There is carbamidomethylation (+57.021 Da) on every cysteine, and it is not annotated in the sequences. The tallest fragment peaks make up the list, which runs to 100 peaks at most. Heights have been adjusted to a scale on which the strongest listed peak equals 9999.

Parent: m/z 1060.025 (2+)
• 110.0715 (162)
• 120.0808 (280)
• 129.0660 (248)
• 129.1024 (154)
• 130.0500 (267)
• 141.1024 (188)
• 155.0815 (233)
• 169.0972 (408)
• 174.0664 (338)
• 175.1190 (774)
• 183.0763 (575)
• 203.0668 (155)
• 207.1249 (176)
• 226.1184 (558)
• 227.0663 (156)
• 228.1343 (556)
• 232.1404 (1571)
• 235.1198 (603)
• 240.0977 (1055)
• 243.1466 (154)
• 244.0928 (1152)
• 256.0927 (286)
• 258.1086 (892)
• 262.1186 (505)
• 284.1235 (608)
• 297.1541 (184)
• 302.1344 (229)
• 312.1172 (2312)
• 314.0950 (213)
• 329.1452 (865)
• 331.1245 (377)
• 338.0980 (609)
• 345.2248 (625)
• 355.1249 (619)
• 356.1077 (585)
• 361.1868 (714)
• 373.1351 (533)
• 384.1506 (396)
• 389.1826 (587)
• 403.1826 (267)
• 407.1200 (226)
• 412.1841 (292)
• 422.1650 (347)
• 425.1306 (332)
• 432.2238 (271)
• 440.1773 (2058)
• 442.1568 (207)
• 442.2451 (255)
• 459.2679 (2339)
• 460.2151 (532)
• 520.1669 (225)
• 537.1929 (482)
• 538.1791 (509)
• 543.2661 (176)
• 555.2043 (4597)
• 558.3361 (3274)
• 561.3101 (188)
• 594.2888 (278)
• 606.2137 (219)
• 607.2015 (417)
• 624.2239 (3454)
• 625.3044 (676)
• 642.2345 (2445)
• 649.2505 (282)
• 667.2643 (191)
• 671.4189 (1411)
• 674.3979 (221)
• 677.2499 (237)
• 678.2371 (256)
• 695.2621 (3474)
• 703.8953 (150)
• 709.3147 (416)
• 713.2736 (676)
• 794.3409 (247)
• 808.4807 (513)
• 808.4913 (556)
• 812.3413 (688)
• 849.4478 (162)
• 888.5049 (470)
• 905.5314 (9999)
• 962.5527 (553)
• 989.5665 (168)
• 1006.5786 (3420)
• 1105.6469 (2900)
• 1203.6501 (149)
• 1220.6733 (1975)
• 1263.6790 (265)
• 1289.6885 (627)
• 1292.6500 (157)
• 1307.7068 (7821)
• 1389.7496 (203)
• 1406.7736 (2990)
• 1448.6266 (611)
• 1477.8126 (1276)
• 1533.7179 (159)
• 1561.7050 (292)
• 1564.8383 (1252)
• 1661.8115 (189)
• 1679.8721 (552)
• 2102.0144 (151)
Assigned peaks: 175.1190 is y_1; 232.1404 is y_2; 345.2248 is y_3; 459.2679 is y_4; 558.3361 is y_5; 671.4189 is y_6; 808.4807 is y_7; 905.5314 is y_8; 1006.5786 is y_9; 1105.6469 is y_10; 1220.6733 is y_11; 1307.7068 is y_12; 1406.7736 is y_13; 703.8953 is y_13++; 1477.8126 is y_14; 1564.8383 is y_15; 1679.8721 is y_16; 183.0763 is b_2; 312.1172 is b_3; 440.1773 is b_4; 555.2043 is b_5; 642.2345 is b_6; 713.2736 is b_7; 812.3413 is b_8; 1448.6266 is b_14; 1561.7050 is b_15; 442.2451 is y_4-NH3; 888.5049 is y_8-NH3; 1203.6501 is y_11-NH3; 1289.6885 is y_12-H2O; 1389.7496 is y_13-NH3; 422.1650 is b_4-H2O; 537.1929 is b_5-H2O; 538.1791 is b_5-NH3; 624.2239 is b_6-H2O; 695.2621 is b_7-H2O; 155.0815 is a_2; 284.1235 is a_3; 412.1841 is a_4; 1533.7179 is a_15; 203.0668 is int DS; 207.1249 is int PH-CO; 228.1343 is int NI; 235.1198 is int PH; 240.0977 is int EQ-H2O; 244.0928 is int QD; 258.1086 is int EQ; 302.1344 is int VSD; 329.1452 is int AEQ; 331.1245 is int QDS; 355.1249 is int EQD-H2O; 373.1351 is int EQD; 403.1826 is int SDVT; 561.3101 is int PHIVN; 674.3979 is int PHIVNI; 110.0715 is imm. H
Hits:
1. (-17.03)-QAEQDSAVSDVTPHIVNIGR: very high
Molecular formula: C89H143N27O33 | Theoretical neutral mass: 2118.0342 Da | Share of listed intensity explained: 84% | Backbone bonds with an ion: 18 of 19 | From protein: F-actin-capping protein subunit beta (LOC118271916, A0A9R0D861) | Residues: 196-215 | Observed mass: 2118.035 Da | Stretches of unproven order: Q1-A2

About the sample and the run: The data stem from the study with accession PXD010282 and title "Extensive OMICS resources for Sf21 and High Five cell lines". The study's record names Spodoptera frugiperda and Trichoplusia ni. The sample: strain: Sf21; material: cells; extract: tryptic peptides, high pH reversed-phase prefractionated; method: MaxQuant Andromeda peak list, HCD FTMS. The protease here was trypsin. The software merged each recognised isotope cluster into one peak at charge 1.